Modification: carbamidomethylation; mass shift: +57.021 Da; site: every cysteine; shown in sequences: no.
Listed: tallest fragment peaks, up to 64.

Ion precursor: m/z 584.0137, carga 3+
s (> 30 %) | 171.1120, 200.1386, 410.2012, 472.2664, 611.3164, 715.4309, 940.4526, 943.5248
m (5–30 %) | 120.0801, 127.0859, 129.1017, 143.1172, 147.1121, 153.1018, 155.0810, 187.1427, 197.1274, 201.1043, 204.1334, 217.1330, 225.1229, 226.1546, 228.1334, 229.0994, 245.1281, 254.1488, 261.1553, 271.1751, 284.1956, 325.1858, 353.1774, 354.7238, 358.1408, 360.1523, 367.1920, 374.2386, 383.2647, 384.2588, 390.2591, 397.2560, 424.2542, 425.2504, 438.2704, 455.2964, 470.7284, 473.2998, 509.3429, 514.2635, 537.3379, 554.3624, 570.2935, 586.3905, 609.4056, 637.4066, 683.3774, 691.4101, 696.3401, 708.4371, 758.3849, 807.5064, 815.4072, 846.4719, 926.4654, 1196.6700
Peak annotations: 147.1121 (y1), 261.1553 (y2), 374.2386 (y3), 586.3905 (y5), 715.4309 (y6), 846.4719 (y7), 943.5248 (y8), 472.2664 (y8 2+), 1196.6700 (y11), 171.1120 (b2), 284.1956 (b3), 383.2647 (b4), 554.3624 (b5), 708.4371 (b7), 354.7238 (b7 2+), 807.5064 (b8), 129.1017 (y1-H2O), 455.2964 (y4-H2O), 153.1018 (b2-H2O), 537.3379 (b5-NH3), 691.4101 (b7-NH3), 143.1172 (a2), 127.0859 (int PG-CO), 155.0810 (int PG), 197.1274 (int VP), 200.1386 (int LN-CO), 201.1043 (int PM-CO), 228.1334 (int LN), 229.0994 (int PM), 254.1488 (int PGV), 271.1751 (int VK[+43.0058]), 358.1408 (int PME), 384.2588 (int IVK[+43.0058]), 425.2504 (int VK[+43.0058]PG), 570.2935 (int PMEIV), 683.3774 (int PMEIVL)
First choice: VAIVK[+43.0058]PGVPMEIVLNK [90%]
Theoretical neutral mass: 1749.0223 Da; Error: -1.7 ppm; Intensity explained: 63%; Bond coverage: 12 of 15; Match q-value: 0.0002; Protein match: Hypoxia up-regulated protein 1 (HYOU1, Q9Y4L1); Neutral mass: 1749.019 Da; Order taken from the database: V1-A2, P6-G7, I12-V13

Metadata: Sample species: Homo sapiens. Recorded for this sample: material: colon biopsy tissue; clinical group: severe ulcerative colitis; treatment: none (no infliximab history). Proteolysis was carried out with trypsin. Acquisition: HCD on Orbitrap Exploris 480.